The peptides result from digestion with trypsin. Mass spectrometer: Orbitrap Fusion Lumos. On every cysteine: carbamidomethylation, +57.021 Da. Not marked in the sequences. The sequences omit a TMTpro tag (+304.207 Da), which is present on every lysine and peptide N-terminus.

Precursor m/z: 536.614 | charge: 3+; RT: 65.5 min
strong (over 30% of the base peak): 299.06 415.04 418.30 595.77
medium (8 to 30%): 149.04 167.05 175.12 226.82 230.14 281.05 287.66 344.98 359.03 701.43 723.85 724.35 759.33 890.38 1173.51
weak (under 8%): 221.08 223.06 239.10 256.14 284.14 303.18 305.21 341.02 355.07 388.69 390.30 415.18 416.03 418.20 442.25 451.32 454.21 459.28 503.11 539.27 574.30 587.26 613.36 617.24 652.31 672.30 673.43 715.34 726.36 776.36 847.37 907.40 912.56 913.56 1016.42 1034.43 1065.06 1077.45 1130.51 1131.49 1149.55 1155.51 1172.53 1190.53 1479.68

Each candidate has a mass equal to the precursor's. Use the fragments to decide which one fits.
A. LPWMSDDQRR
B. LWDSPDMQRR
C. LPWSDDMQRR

Answer: A, LPWMSDDQRR. Ion types: b and y; matched: 14 for A, 7 for B and 10 for C.

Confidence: 99%
Peak annotations:
175.12	y1
230.14	y3²⁺
287.66	y4²⁺
305.21	intact tag
388.69	y6²⁺
390.30	a1
415.18	int. PWM
418.30	b1
442.25	y3-NH3
454.21	y7²⁺
459.28	y3
574.30	y4
587.26	y9-NH3²⁺
595.77	y9²⁺
617.24	int. PWMSD
672.30	y5-NH3
673.43	a3
701.43	b3
759.33	y6-NH3
776.36	y6
890.38	y7-NH3
907.40	y7
1149.55	b7
1172.53	y9-H2O
1173.51	y9-NH3
1190.53	y9